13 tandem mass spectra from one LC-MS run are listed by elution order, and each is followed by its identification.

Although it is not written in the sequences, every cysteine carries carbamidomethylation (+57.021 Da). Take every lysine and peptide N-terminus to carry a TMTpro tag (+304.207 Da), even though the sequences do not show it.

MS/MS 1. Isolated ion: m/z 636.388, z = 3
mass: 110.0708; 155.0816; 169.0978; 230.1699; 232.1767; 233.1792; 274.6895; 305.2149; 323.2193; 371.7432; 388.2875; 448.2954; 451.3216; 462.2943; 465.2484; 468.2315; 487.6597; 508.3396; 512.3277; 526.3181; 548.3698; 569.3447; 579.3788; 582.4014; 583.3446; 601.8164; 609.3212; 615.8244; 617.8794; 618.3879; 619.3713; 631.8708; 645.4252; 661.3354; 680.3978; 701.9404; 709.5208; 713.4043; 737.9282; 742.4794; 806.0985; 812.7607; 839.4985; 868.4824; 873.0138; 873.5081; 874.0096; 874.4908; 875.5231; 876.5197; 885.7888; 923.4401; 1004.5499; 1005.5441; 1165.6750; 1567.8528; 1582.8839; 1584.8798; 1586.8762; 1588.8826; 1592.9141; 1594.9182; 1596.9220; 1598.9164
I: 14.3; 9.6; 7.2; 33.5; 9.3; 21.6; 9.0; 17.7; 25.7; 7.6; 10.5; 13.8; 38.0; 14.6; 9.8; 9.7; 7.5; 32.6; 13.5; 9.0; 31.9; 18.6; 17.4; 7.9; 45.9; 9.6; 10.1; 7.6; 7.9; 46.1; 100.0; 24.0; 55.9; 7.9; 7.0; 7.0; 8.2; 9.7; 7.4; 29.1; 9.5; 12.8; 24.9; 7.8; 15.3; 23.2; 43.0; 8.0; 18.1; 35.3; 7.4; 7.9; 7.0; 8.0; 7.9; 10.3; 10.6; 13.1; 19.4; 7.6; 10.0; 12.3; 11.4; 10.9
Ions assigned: {"451.3216": "y1 +K", "548.3698": "y2 +P", "274.6895": "y2 2+", "645.4252": "y3 +P", "323.2193": "y3 2+", "742.4794": "y4 +P", "371.7432": "y4 2+", "462.2943": "b3 2+ +KGE", "526.3181": "b4 2+ +Q", "1165.6750": "b6 +GG", "583.3446": "b6 2+", "631.8708": "b7 2+ +P", "680.3978": "b8 2+ +P", "839.4985": "y6-NH3", "709.5208": "a1", "305.2149": "tag ion"}
Candidate peptides:
- KGEQGGPPPK, probability 99%

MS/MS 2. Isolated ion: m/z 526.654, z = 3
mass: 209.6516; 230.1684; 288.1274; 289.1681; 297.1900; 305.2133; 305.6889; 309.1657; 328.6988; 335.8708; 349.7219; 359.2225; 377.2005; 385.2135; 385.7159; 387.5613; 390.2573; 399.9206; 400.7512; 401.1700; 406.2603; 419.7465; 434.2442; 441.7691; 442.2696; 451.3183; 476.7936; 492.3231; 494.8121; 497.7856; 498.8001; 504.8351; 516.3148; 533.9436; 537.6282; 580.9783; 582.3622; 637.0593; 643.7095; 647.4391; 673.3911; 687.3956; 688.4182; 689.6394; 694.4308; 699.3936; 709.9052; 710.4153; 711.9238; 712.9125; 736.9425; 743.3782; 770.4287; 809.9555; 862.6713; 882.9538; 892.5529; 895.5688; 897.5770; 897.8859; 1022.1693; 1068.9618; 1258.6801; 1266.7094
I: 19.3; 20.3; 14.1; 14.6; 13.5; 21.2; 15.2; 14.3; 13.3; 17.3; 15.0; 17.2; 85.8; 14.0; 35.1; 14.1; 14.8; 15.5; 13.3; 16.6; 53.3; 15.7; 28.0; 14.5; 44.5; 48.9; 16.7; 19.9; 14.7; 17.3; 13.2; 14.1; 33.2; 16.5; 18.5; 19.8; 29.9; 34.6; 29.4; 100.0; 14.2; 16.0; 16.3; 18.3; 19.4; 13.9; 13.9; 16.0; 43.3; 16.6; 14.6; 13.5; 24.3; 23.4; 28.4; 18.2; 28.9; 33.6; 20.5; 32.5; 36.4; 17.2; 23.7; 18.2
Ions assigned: {"451.3183": "y1 +K", "582.3622": "y2 +M", "770.4287": "b4", "385.7159": "b4 2+", "498.8001": "b6 2+ +LI", "377.2005": "b4-NH3 2+", "305.2133": "tag ion"}
Candidate peptides:
- RGHDLIMK, probability 85%

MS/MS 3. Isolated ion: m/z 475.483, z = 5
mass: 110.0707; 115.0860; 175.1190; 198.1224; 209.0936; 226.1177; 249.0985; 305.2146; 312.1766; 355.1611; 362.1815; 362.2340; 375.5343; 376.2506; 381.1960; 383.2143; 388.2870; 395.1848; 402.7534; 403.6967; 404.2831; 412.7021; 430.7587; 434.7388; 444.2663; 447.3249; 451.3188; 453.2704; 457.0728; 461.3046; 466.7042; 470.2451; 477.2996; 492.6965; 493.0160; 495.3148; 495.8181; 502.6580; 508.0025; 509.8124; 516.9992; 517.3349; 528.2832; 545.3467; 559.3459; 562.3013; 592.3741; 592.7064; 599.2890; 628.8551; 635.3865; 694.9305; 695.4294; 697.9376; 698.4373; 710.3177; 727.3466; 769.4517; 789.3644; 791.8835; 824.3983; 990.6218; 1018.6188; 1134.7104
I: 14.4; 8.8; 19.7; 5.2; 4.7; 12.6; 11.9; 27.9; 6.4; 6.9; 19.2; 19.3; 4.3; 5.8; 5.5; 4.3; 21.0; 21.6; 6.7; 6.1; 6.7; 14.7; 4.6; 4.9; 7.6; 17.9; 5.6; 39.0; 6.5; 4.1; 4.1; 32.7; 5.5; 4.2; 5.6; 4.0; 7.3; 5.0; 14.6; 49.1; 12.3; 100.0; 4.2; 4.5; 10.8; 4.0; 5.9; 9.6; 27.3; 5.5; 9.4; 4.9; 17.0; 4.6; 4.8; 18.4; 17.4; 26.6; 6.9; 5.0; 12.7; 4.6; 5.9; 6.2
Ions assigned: {"175.1190": "y1 +R", "312.1766": "y2 +H", "383.2143": "y3 +A", "470.2451": "y4 +S", "599.2890": "y5 +E", "727.3466": "y6 +Q", "824.3983": "y7 +P", "412.7021": "y7 2+", "628.8551": "y8 2+ +K", "402.7534": "b4 2+", "453.2704": "b5 2+ +T", "1018.6188": "b6 +I", "509.8124": "b6 2+", "559.3459": "b7 2+ +V", "517.3349": "b8 3+ +K", "592.3741": "b10 3+ +PQ", "635.3865": "b11 3+ +E", "710.3177": "y6-NH3", "403.6967": "y7-H2O 2+", "444.2663": "b5-H2O 2+", "990.6218": "a6", "198.1224": "internal PQ-CO", "226.1177": "internal PQ", "355.1611": "internal PQE", "110.0707": "H immonium", "305.2146": "tag ion", "592.7064": "b10 3+ isotope"}
Candidate peptides:
- RTEITIVKPQESAHR, probability 99%

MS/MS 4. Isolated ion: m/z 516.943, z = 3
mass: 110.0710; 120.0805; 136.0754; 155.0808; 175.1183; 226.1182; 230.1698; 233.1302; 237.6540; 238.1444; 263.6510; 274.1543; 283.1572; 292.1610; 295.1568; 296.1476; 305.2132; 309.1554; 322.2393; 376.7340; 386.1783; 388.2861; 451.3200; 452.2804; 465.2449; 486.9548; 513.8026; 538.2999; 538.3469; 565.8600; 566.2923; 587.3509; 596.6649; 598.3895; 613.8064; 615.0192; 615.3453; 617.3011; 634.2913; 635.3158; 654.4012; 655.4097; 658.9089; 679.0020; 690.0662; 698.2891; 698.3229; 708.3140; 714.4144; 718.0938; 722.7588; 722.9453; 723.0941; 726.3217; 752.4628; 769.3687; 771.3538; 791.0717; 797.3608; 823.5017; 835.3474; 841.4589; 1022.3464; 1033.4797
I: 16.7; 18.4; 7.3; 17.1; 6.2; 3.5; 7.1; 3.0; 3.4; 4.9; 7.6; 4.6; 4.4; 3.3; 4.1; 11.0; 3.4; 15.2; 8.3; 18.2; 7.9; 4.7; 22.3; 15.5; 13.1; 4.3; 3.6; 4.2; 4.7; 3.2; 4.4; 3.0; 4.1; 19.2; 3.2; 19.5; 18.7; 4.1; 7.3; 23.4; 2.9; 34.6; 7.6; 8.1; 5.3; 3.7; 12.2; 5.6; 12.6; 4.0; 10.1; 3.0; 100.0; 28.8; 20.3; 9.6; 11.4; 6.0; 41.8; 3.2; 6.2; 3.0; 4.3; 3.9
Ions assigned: {"451.3200": "y1 +K", "598.3895": "y2 +F", "655.4097": "y3 +G", "752.4628": "y4 +P", "376.7340": "y4 2+", "823.5017": "y5 +A", "465.2449": "b1 +C", "566.2923": "b2 +T", "726.3217": "b3 +C", "797.3608": "b4 +A", "708.3140": "b3-H2O", "538.2999": "a2", "698.3229": "a3", "769.3687": "a4", "226.1182": "internal APG", "120.0805": "F immonium", "305.2132": "tag ion"}
Candidate peptides:
- CTCAPGFK, probability 99%

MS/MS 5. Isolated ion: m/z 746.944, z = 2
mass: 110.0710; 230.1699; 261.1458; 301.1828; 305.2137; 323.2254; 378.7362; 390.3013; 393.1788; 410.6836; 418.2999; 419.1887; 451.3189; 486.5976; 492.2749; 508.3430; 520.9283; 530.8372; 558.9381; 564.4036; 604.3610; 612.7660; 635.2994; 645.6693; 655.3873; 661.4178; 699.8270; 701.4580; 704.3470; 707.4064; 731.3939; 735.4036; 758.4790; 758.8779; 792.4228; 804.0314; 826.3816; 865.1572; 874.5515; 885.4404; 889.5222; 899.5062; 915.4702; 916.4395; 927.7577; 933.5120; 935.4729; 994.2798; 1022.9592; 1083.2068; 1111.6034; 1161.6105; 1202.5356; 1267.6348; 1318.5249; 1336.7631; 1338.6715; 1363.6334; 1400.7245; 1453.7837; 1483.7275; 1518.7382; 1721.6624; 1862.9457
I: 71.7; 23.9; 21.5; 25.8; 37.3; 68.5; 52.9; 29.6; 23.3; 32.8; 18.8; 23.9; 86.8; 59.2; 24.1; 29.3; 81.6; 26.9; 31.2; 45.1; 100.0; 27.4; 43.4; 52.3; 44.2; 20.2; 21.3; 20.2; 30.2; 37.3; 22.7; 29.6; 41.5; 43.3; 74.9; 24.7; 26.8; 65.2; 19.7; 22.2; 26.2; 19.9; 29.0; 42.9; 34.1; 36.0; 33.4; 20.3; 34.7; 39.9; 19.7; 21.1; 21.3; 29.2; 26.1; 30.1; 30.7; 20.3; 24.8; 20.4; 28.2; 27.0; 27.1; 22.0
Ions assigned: {"451.3189": "y1 +K", "564.4036": "y2 +L", "701.4580": "y3 +H", "758.4790": "y4 +G", "889.5222": "y5 +M", "418.2999": "b1 +I", "604.3610": "b3 +AD", "735.4036": "b4 +M", "792.4228": "b5 +G", "390.3013": "a1", "707.4064": "a4", "110.0710": "H immonium", "305.2137": "tag ion"}
Candidate peptides:
- IADMGHLK, probability 99%

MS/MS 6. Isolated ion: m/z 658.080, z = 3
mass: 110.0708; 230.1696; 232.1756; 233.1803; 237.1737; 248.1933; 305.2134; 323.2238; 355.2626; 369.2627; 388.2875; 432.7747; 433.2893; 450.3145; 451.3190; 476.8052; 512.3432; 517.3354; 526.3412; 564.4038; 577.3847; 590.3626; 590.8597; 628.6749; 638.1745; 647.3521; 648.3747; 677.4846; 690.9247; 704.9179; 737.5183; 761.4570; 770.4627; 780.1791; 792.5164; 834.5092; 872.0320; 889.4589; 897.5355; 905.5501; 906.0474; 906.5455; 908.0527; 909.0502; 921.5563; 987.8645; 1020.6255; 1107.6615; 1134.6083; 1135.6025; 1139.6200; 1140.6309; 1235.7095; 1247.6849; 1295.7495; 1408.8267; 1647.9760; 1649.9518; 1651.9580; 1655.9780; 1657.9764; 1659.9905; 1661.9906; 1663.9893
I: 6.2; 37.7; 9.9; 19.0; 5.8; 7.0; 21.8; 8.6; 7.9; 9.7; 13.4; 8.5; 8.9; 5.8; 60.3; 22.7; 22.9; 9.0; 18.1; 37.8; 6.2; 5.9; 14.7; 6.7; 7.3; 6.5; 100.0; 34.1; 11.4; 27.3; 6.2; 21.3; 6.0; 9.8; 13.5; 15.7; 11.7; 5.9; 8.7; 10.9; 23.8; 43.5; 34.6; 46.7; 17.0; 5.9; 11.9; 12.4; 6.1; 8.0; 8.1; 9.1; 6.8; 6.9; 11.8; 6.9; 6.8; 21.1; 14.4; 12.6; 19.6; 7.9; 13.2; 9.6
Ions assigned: {"451.3190": "y1 +K", "564.4038": "y2 +L", "677.4846": "y3 +I", "792.5164": "y4 +D", "921.5563": "y5 +E", "1020.6255": "y6 +V", "1107.6615": "y7 +S", "1235.7095": "y8 +Q", "737.5183": "b1 +K", "369.2627": "b1 2+", "433.2893": "b2 2+ +Q", "476.8052": "b3 2+ +S", "526.3412": "b4 2+ +V", "590.8597": "b5 2+ +E", "1295.7495": "b6 +D", "648.3747": "b6 2+", "1408.8267": "b7 +I", "704.9179": "b7 2+", "761.4570": "b8 2+ +L", "517.3354": "b4-H2O 2+", "305.2134": "tag ion"}
Candidate peptides:
- KQSVEDILK, probability 99%

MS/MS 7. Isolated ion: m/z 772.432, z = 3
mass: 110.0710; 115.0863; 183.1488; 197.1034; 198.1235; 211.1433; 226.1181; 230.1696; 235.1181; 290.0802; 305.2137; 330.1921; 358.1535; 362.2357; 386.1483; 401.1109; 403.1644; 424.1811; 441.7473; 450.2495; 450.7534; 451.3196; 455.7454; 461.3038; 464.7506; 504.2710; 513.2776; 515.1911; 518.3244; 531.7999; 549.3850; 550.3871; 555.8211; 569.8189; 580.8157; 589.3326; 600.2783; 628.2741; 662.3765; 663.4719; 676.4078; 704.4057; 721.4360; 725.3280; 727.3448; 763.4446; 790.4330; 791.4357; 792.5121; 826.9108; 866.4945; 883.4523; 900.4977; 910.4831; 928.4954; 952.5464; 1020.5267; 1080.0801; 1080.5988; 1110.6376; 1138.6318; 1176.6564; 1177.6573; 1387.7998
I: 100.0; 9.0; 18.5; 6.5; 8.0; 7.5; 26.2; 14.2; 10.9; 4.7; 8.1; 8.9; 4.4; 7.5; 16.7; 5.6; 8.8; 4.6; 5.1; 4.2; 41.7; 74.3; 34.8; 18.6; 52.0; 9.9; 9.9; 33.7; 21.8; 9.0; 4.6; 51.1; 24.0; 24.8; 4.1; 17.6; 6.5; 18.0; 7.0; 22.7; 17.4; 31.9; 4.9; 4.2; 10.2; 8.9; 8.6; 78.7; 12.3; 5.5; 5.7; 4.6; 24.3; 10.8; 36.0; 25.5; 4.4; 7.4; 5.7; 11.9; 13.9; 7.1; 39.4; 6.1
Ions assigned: {"451.3196": "y1 +K", "550.3871": "y2 +V", "663.4719": "y3 +I", "792.5121": "y4 +E", "952.5464": "y5 +C", "1080.5988": "y6 +Q", "1177.6573": "y7 +P", "589.3326": "y7 2+", "1387.7998": "y9 +PL", "362.2357": "b1 +G", "461.3038": "b2 +V", "518.3244": "b3 +G", "704.4057": "b4 +W", "791.4357": "b5 +S", "928.4954": "b6 +H", "464.7506": "b6 2+", "513.2776": "b7 2+ +P", "1138.6318": "b8 +L", "569.8189": "b8 2+", "826.9108": "b12 2+", "883.4523": "b13 2+ +I", "531.7999": "y6-H2O 2+", "580.8157": "y7-NH3 2+", "910.4831": "b6-H2O", "455.7454": "b6-H2O 2+", "504.2710": "b7-H2O 2+", "676.4078": "a4", "763.4446": "a5", "900.4977": "a6", "1110.6376": "a8", "183.1488": "internal PL-CO", "198.1235": "internal PQ-CO", "211.1433": "internal PL", "226.1181": "internal PQ", "235.1181": "internal HP", "290.0802": "internal CE", "386.1483": "internal PQC", "403.1644": "internal CEI", "515.1911": "internal PQCE", "628.2741": "internal PQCEI", "725.3280": "internal PLPQCE", "727.3448": "internal PQCEIV", "110.0710": "H immonium", "305.2137": "tag ion"}
Candidate peptides:
- GVGWSHPLPQCEIVK, probability 99%

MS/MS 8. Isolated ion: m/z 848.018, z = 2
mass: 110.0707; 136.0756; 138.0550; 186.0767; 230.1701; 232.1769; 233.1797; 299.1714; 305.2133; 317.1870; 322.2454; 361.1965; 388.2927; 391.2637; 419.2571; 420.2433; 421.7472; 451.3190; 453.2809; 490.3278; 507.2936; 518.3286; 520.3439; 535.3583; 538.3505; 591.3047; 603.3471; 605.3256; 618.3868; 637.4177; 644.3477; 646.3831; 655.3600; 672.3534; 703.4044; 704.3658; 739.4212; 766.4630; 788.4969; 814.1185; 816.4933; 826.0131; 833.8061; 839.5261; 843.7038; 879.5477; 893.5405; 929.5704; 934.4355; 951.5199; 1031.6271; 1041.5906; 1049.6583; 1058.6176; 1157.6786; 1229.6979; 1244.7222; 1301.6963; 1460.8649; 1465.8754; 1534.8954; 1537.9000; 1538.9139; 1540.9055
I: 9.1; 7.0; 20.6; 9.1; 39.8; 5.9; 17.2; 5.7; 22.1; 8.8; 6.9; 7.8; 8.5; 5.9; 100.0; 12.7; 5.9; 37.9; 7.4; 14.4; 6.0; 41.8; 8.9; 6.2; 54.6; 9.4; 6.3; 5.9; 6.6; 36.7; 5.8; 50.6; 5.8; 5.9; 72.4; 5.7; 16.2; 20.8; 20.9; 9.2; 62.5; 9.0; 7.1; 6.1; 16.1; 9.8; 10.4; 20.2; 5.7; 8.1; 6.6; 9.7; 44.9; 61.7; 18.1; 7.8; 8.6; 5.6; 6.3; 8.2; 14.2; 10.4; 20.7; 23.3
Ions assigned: {"451.3190": "y1 +K", "538.3505": "y2 +S", "637.4177": "y3 +V", "766.4630": "y4 +E", "879.5477": "y5 +L", "1049.6583": "y7 +GI", "419.2571": "b1 +N", "518.3286": "b2 +V", "646.3831": "b3 +Q", "703.4044": "b4 +G", "816.4933": "b5 +I", "929.5704": "b6 +L", "1058.6176": "b7 +E", "1157.6786": "b8 +V", "1244.7222": "b9 +S", "520.3439": "y2-H2O", "1031.6271": "y7-H2O", "1041.5906": "b7-NH3", "391.2637": "a1", "490.3278": "a2", "618.3868": "a3", "788.4969": "a5", "299.1714": "internal QGI", "305.2133": "tag ion"}
Candidate peptides:
- NVQGILEVSK, probability 99%

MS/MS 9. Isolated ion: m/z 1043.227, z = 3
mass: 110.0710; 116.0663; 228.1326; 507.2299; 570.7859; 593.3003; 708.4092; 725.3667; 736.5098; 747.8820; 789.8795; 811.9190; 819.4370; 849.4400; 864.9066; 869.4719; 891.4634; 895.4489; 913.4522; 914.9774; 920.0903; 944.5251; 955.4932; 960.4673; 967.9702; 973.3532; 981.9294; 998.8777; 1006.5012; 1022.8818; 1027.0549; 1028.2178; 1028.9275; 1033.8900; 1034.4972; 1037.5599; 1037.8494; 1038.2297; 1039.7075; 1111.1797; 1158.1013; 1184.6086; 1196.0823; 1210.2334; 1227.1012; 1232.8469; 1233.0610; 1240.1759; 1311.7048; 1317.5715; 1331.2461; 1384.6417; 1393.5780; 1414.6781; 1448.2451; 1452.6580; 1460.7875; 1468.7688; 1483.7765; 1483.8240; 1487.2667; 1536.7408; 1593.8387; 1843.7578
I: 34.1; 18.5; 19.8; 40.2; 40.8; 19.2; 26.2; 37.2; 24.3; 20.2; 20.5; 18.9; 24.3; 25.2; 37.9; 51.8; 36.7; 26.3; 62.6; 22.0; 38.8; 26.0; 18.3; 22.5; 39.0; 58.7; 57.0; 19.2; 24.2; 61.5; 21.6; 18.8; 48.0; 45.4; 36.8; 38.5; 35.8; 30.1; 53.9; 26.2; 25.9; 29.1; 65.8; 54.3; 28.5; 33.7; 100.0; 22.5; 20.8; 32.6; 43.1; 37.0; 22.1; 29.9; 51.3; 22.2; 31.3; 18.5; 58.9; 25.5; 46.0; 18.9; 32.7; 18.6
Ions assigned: {"944.5251": "y5", "811.9190": "y10 2+", "1196.0823": "y17 2+", "1027.0549": "b12 2+", "1158.1013": "b14 2+ +MM", "960.4673": "y13-H2O 2+", "1037.5599": "precursor-NH3 3+"}
Candidate peptides:
- KPLENLSDEDRFMMQFSK, probability 90%

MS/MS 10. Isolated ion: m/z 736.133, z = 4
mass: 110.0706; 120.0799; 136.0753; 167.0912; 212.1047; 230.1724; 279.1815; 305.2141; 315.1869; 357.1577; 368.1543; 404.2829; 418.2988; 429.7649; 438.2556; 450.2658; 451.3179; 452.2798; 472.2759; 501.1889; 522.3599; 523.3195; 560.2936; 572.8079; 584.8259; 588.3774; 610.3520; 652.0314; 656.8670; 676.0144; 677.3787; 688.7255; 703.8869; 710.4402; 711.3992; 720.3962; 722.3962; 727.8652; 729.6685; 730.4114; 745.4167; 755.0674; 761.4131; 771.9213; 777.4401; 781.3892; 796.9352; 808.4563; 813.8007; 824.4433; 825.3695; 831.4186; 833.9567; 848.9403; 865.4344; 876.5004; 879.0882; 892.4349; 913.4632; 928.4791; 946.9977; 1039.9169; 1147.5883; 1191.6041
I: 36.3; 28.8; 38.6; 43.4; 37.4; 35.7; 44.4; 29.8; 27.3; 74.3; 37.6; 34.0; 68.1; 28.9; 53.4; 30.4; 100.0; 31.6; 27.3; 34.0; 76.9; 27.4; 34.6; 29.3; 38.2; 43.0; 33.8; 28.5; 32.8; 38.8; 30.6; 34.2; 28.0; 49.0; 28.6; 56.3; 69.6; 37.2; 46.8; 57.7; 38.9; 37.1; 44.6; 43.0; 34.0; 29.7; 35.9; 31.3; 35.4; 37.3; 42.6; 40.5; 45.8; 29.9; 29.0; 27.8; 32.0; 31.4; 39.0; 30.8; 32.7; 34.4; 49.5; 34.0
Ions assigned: {"451.3179": "y1 +K", "522.3599": "y2 +A", "710.4402": "y4 +TS", "452.2798": "b1 +F", "523.3195": "b2 +A", "610.3520": "b3 +S", "1147.5883": "b7", "703.8869": "y12-H2O 2+", "824.4433": "y15-H2O 2+", "120.0799": "F immonium", "136.0753": "Y immonium", "305.2141": "tag ion"}
Candidate peptides:
- FASYCLTEPGSGSDAASLLTSAK, probability 90%

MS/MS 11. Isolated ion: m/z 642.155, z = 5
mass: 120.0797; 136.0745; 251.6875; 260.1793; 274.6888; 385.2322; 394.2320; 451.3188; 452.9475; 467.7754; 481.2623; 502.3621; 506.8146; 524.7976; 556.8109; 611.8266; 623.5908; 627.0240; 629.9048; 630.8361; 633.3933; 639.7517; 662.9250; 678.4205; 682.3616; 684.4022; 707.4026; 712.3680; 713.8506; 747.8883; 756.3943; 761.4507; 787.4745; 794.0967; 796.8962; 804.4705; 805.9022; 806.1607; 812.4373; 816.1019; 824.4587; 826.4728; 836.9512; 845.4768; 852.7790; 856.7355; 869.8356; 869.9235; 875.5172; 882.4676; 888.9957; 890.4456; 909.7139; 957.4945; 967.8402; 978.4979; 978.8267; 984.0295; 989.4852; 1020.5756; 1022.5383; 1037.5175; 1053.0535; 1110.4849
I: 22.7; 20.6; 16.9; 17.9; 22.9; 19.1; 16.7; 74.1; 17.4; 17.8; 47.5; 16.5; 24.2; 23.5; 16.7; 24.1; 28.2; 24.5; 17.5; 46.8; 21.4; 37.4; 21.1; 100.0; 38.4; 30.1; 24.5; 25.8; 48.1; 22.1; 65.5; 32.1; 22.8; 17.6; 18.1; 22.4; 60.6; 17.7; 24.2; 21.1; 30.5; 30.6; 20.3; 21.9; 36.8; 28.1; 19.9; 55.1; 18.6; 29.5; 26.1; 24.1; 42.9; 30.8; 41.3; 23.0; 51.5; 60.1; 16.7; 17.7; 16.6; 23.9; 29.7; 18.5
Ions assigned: {"826.4728": "y7", "678.4205": "y9 2+ +PK", "824.4587": "b4", "481.2623": "b5 2+ +H", "630.8361": "b8 2+ +ALD", "712.3680": "b9 2+ +Y", "747.8883": "b10 2+ +A", "869.9235": "b12 2+ +DE", "1022.5383": "y15-H2O 2+", "120.0797": "F immonium", "136.0745": "Y immonium"}
Candidate peptides:
- SFVWHALDYADELPKPEQLAIR, probability 90%

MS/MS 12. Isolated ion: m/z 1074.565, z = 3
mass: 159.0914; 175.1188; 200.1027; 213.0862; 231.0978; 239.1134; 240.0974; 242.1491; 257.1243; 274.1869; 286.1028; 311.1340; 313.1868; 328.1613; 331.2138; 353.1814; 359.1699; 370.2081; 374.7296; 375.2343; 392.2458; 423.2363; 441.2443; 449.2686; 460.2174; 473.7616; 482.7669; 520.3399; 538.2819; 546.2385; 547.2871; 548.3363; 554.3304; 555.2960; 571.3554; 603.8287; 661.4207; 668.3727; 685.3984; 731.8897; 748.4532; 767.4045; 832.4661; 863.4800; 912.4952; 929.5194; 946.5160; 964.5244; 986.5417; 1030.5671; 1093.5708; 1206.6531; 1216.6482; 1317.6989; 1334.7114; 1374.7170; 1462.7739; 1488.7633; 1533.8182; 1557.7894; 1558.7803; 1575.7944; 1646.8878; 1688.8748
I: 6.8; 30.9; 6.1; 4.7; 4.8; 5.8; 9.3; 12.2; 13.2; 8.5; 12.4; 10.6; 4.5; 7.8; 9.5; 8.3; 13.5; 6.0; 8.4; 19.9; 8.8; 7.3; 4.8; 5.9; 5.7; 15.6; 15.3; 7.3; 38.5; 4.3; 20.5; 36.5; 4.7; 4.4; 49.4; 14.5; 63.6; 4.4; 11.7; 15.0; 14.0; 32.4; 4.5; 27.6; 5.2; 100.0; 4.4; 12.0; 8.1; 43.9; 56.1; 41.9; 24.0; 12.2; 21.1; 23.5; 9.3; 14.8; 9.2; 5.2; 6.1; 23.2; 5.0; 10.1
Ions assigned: {"175.1188": "y1 +R", "274.1869": "y2 +V", "375.2343": "y3 +T", "571.3554": "y5 +PV", "685.3984": "y6 +N", "832.4661": "y7 +F", "929.5194": "y8 +P", "1030.5671": "y9 +T", "1216.6482": "y10 +W", "1317.6989": "y11 +T", "1374.7170": "y12 +G", "1488.7633": "y13 +N", "1575.7944": "y14 +S", "1688.8748": "y15 +L", "392.2458": "b1 +S", "449.2686": "b2 +G", "548.3363": "b3 +V", "661.4207": "b4 +I", "748.4532": "b5 +S", "863.4800": "b6 +D", "964.5244": "b7 +T", "1093.5708": "b8 +E", "1206.6531": "b9 +L", "1334.7114": "b10 +Q", "1462.7739": "b11 +Q", "1533.8182": "b12 +A", "1646.8878": "b13 +L", "554.3304": "y5-NH3", "668.3727": "y6-NH3", "912.4952": "y8-NH3", "1557.7894": "y14-H2O", "946.5160": "b7-H2O", "520.3399": "a3", "200.1027": "internal QA", "213.0862": "internal TE-H2O", "231.0978": "internal TE", "242.1491": "internal LQ", "257.1243": "internal QQ", "313.1868": "internal QAL", "328.1613": "internal QQA", "359.1699": "internal PFN", "370.2081": "internal LQQ", "441.2443": "internal LQQA", "460.2174": "internal TPFN", "555.2960": "internal PFNPV", "159.0914": "W immonium", "1558.7803": "y14-H2O isotope"}
Candidate peptides:
- SGVISDTELQQALSNGTWTPFNPVTVR, probability 99%

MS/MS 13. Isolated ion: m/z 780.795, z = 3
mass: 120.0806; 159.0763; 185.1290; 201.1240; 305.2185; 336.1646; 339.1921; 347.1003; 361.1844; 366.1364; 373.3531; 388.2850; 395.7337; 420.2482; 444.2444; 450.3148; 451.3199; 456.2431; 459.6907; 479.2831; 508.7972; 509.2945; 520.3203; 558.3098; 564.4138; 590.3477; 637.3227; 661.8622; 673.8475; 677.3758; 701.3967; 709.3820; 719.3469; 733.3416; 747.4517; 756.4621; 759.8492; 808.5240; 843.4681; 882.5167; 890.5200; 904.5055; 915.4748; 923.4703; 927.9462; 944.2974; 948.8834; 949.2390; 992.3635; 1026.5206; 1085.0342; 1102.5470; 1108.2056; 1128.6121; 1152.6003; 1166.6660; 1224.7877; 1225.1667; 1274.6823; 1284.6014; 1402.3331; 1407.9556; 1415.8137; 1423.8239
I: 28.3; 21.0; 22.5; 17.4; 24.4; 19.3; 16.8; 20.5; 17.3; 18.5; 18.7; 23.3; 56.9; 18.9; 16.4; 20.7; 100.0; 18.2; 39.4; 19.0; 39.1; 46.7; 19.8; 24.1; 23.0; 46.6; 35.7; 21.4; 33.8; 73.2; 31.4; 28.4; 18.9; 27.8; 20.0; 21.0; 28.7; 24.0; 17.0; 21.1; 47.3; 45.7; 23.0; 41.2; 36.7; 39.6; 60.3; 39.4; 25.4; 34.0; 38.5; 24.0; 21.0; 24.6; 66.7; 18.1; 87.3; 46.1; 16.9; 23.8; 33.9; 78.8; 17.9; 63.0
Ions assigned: {"451.3199": "y1 +K", "564.4138": "y2 +I", "677.3758": "b4", "904.5055": "b6 +LN", "1274.6823": "b10", "120.0806": "F immonium"}
Candidate peptides:
- TAEALNLDAALFELIK, probability 90%

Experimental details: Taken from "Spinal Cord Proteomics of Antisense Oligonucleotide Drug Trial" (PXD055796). Organism(s): Homo sapiens. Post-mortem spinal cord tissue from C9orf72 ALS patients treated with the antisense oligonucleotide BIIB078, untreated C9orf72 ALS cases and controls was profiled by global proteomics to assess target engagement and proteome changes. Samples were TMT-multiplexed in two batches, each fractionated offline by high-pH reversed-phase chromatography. Experimental condition: run type: fraction series; material: spinal cord tissue; extract: high-pH reversed-phase peptide fraction; fraction: 06. Protease for the digest: trypsin. Recorded with HCD fragmentation (instrument: Orbitrap Astral).